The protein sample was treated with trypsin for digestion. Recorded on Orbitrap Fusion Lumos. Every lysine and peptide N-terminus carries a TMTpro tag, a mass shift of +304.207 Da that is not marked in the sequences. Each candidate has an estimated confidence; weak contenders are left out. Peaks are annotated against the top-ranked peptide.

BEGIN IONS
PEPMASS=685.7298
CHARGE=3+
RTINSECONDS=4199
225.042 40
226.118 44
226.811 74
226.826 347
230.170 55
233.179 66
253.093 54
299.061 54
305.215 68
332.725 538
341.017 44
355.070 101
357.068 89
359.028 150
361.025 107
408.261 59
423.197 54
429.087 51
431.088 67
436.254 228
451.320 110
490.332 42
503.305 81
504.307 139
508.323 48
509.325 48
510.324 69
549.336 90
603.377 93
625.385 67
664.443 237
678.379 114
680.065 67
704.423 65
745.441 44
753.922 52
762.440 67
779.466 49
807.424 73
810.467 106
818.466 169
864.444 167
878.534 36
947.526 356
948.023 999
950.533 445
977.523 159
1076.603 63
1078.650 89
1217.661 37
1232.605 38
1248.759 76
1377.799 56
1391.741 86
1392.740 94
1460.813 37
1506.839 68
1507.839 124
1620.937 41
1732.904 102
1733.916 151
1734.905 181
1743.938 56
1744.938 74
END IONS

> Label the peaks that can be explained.
ion	m/z
y3(2+)	332.725
y3	664.443
b1	436.254
b5	864.444
b6	977.523
y11 iso1	1507.839
b3	678.379
y12(2+)	810.467
b10 iso1	1392.740
b2	549.336
y7	1078.650
b10	1391.741
y9	1248.759
b4	807.424
y11	1506.839
whole tag	305.215
y4-NH3	762.440
VN[Deamidated]GK internal	704.423
b7	1076.603
a1	408.261
y10	1377.799
y11(2+)	753.922
y4	779.466
y5	878.534

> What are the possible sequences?
MIEEGLVTVN[Deamidated]GKR (confidence 99%)

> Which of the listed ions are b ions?
b1, b2, b3, b4, b5, b6, b7 and b10.

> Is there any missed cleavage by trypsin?
1 missed, following K12.

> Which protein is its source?
Putative pseudouridylate synthase (Bd3264, Q6MIA3), residues 1 to 13.